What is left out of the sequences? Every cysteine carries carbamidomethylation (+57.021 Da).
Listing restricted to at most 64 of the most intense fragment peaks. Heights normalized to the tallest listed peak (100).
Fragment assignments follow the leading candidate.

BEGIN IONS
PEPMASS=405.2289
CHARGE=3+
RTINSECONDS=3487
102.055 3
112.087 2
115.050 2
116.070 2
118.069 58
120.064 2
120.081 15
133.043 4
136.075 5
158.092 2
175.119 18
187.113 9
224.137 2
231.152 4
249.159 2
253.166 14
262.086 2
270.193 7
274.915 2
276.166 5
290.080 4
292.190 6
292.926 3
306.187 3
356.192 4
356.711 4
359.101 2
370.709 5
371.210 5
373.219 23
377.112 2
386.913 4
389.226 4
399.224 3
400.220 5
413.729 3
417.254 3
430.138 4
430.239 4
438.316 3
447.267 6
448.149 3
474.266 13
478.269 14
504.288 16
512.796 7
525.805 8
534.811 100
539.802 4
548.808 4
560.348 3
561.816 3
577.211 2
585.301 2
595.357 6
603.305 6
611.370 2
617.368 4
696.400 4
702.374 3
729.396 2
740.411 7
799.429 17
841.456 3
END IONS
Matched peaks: y1 +R at 175.119 | y4 +VAE at 474.266 | y7 +DPL at 799.429 | y7(2+) at 400.220 | b7 at 740.411 | y1-17 at 158.092 | p-18(3+) at 399.224 | imm(E) at 102.055 | imm(R-17) at 112.087
Proposed sequence: LSLTDPLVAER (likely)

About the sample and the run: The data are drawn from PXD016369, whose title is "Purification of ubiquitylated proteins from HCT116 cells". Origin (species): Homo sapiens. Sample conditions: strain: HCT116; material: cells; health: colon carcinoma; treatment: untreated; dose: 0 M; time: 0 min; extract: di-Gly peptide enrichment of TUBE-captured ubiquitylated proteins. Digestion protease: trypsin. Source instrument: Q Exactive.